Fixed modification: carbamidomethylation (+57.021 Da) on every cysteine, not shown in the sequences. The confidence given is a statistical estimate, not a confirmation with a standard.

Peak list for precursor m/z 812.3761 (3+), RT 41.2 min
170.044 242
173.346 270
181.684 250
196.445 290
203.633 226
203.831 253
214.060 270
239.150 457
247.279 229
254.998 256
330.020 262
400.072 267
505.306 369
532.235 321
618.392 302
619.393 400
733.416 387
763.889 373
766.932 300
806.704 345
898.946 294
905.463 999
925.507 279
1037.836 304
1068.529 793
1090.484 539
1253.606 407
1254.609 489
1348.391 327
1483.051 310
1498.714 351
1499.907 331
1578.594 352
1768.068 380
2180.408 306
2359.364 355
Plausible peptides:
#1 QKYEEMQSSAGQYGDDLRTTK, probability 90%
Mods: none | Calculated monoisotopic mass: 2434.1071 Da | Precursor mass error: -0.2 ppm | Intensity explained: 41% | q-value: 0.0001 | Measured neutral mass: 2434.106 Da | Stretches of unproven order: Q1-Q7, S8-A10, G11-Q12, G14-D15, R18-K21
Peak labels: 239.15 -> b2-H2O, 505.31 -> y4, 532.24 -> b4-NH3, 618.39 -> y5, 733.42 -> y6, 806.70 -> p-NH3+++, 905.46 -> y8, 1068.53 -> y9, 1253.61 -> y11, 1254.61 -> y11 isotope, 1498.71 -> y14

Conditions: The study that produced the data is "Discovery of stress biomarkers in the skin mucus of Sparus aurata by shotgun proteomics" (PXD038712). Sample origin: Sparus aurata. For digestion, trypsin was used. Measurements were performed with Q Exactive as the instrument.